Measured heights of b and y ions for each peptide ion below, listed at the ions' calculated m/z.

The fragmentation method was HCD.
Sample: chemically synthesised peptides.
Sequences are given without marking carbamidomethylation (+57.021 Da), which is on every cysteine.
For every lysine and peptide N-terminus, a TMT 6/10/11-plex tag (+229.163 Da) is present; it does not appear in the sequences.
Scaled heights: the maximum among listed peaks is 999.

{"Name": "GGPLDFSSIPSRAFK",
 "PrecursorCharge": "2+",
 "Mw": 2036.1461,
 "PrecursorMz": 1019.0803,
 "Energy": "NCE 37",
 "mz": [669.377, 1368.784, 684.896, 934.567, 344.213, 287.192, 376.276, 990.509, 1103.593, 1221.715, 554.350, 594.381, 816.445, 903.477, 1134.683, 523.344, 847.477, 875.988, 1047.651, 1483.811],
 "intensity": [999, 555, 444, 333, 222, 166, 166, 166, 166, 166, 111, 111, 111, 111, 111, 55, 55, 55, 55, 55],
 "assignment": ["b5", "y10", "y10++", "y6", "b2", "b1", "y1", "b8", "b9", "y9", "b4", "y3", "b6", "b7", "y8", "y2", "y13++", "y14++", "y7", "y11"]}

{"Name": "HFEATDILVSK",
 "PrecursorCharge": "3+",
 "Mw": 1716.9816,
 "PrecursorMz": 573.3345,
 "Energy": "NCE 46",
 "mz": [463.308, 367.229, 930.452, 562.376, 322.174, 376.276, 643.340, 514.298, 357.692, 714.377, 465.730, 675.460, 257.652, 815.425, 184.118, 408.216],
 "intensity": [999, 909, 609, 569, 490, 420, 420, 320, 310, 180, 170, 140, 130, 50, 30, 20],
 "assignment": ["y2", "b1", "b6", "y3", "b3++", "y1", "b3", "b2", "b4++", "b4", "b6++", "y4", "b2++", "b5", "b1++", "b5++"]}

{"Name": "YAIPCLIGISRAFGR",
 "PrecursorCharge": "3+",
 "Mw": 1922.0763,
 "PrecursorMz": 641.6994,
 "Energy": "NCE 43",
 "mz": [577.355, 464.271, 673.872, 393.234, 846.479, 175.119, 834.438, 450.246, 379.209, 765.932, 806.463, 232.140, 432.246, 863.485, 947.522, 488.788, 545.330, 730.414, 1346.736, 347.193, 625.345, 303.677, 403.735, 693.379, 874.990, 976.569, 606.347, 737.426, 1089.653, 1117.628],
 "intensity": [999, 769, 340, 310, 280, 260, 190, 150, 60, 60, 60, 50, 50, 50, 50, 40, 40, 40, 40, 30, 30, 20, 20, 20, 20, 20, 10, 10, 10, 10],
 "assignment": ["b3", "b2", "y12++", "b1", "b13++", "y1", "b5", "y4", "y3", "y14++", "y7", "y2", "y8++", "y8", "b6", "y9++", "y10++", "y13++", "y12", "y6++", "y11++", "y5++", "y7++", "y6", "b14++", "y9", "y5", "b11++", "y10", "b8"]}

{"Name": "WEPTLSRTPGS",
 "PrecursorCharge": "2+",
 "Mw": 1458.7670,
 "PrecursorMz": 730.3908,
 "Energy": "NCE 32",
 "mz": [545.292, 915.489, 550.309, 416.250, 260.124, 600.832, 1044.532, 677.869, 856.477, 743.393, 361.172, 604.305, 943.509, 717.389, 818.437],
 "intensity": [999, 869, 519, 410, 380, 370, 310, 160, 110, 100, 90, 60, 50, 30, 30],
 "assignment": ["b2", "y9", "b7++", "b1", "y3", "b8++", "y10", "b10++", "b5", "b4", "y4", "y6", "b6", "y7", "y8"]}

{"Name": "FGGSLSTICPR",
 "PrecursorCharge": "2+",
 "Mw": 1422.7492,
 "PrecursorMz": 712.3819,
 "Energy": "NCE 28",
 "mz": [1047.525, 377.239, 992.561, 879.477, 691.398, 175.119, 272.172, 1152.592, 733.366, 434.260, 990.504, 578.314, 933.482, 491.282, 432.202, 1249.645],
 "intensity": [999, 739, 509, 480, 430, 420, 420, 330, 310, 280, 250, 240, 190, 180, 160, 160],
 "assignment": ["y10", "b1", "b8", "b7", "b5", "y1", "y2", "b9", "y6", "b2", "y9", "b4", "y8", "b3", "y3", "b10"]}

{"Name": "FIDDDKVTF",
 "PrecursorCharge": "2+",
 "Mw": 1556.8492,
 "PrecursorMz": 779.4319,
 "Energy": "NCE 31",
 "mz": [835.404, 723.460, 605.350, 646.369, 720.377, 377.239, 953.514, 838.487, 696.892, 596.834, 1181.625, 1068.541, 490.323, 267.134, 1192.661, 166.086],
 "intensity": [999, 909, 709, 649, 609, 529, 500, 480, 450, 440, 360, 300, 240, 30, 30, 20],
 "assignment": ["b5", "y4", "b3", "b7++", "b4", "b1", "y6", "y5", "b8++", "b6++", "y8", "y7", "b2", "y2", "b6", "y1"]}

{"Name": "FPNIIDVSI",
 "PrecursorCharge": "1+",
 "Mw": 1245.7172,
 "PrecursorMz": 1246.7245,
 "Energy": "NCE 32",
 "mz": [929.529, 377.239, 701.418, 588.334, 814.502, 1028.598, 1115.630, 870.493, 474.291, 219.134],
 "intensity": [999, 779, 480, 300, 300, 250, 100, 80, 50, 10],
 "assignment": ["b6", "b1", "b4", "b3", "b5", "b7", "b8", "y8", "b2", "y2"]}

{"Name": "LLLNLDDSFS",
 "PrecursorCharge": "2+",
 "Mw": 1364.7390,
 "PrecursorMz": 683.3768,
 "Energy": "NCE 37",
 "mz": [683.465, 569.422, 456.338, 1026.603, 911.576, 796.549, 343.254, 1113.635, 253.118, 106.050],
 "intensity": [999, 529, 519, 370, 240, 220, 190, 170, 100, 10],
 "assignment": ["b4", "b3", "b2", "b7", "b6", "b5", "b1", "b8", "y2", "y1"]}

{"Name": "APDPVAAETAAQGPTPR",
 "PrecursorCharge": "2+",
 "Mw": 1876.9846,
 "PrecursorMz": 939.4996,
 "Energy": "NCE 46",
 "mz": [301.207, 513.287, 272.172, 175.119, 1365.712, 527.294, 709.408, 898.474, 610.340, 780.445, 398.260, 1169.591, 470.272, 797.426, 726.389, 1098.554, 655.352, 851.482, 980.525, 1027.517, 1081.573, 1268.659, 683.360, 1152.610],
 "intensity": [999, 989, 300, 200, 170, 160, 130, 130, 120, 110, 80, 80, 70, 70, 60, 60, 50, 50, 30, 30, 20, 20, 10, 10],
 "assignment": ["b1", "b3", "y2", "y1", "y14", "y5", "b5", "y9", "b4", "b6", "b2", "y12", "y4", "y8", "y7", "y11", "y6", "b7", "b8", "y10", "b9", "y13", "y14++", "b10"]}

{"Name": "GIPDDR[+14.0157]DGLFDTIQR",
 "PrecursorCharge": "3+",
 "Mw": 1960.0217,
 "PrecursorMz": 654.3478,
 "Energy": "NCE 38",
 "mz": [675.344, 612.355, 517.309, 722.867, 175.119, 400.276, 617.831, 773.391, 632.336, 727.382, 779.405, 949.510, 287.192, 506.767, 591.819, 781.384, 1064.537, 829.933, 893.962, 303.178, 665.354, 892.489, 416.262, 449.253, 535.277],
 "intensity": [999, 759, 490, 450, 360, 360, 360, 170, 150, 150, 150, 150, 130, 130, 90, 90, 90, 80, 70, 60, 50, 50, 40, 40, 20],
 "assignment": ["y11++", "b4", "y4", "b11++", "y1", "b2", "y10++", "b12++", "y5", "b5", "y6", "y8", "b1", "b7++", "b9++", "y13++", "y9", "b13++", "b14++", "y2", "b10++", "y7", "y3", "b6++", "b8++"]}

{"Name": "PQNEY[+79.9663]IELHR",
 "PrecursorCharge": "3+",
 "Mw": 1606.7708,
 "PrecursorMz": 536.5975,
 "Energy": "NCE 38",
 "mz": [554.305, 698.367, 175.119, 455.282, 667.389, 425.262, 569.324, 312.178, 941.397, 910.418, 213.135, 156.593, 327.223, 334.198, 1183.523, 1039.461, 1054.481, 277.656],
 "intensity": [999, 869, 809, 719, 609, 599, 599, 450, 240, 220, 100, 50, 50, 50, 50, 40, 40, 20],
 "assignment": ["y4", "b4", "y1", "b2", "y5", "y3", "b3", "y2", "b5", "y6", "y3++", "y2++", "b1", "y5++", "b7", "y7", "b6", "y4++"]}

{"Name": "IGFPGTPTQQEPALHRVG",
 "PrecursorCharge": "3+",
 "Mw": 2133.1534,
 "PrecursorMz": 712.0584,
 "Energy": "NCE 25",
 "mz": [802.466, 749.442, 666.855, 375.224, 547.344, 878.484, 468.268, 1006.543, 701.418, 331.209, 1000.567, 1385.726, 1128.625, 503.775, 581.352, 902.483, 794.416, 1134.601, 1235.649, 567.804, 652.389, 1332.702, 343.254, 439.746, 400.276, 717.378, 1256.684],
 "intensity": [999, 979, 639, 420, 350, 240, 190, 180, 160, 120, 120, 100, 80, 70, 70, 70, 60, 60, 60, 50, 50, 50, 40, 30, 20, 20, 20],
 "assignment": ["b6", "y7", "y12++", "y7++", "b3", "y8", "y4", "y9", "b5", "y3", "b8", "b11", "b9", "y9++", "y5", "b15++", "y15++", "y10", "y11", "y10++", "y6", "y12", "b1", "y8++", "b2", "y13++", "b10"]}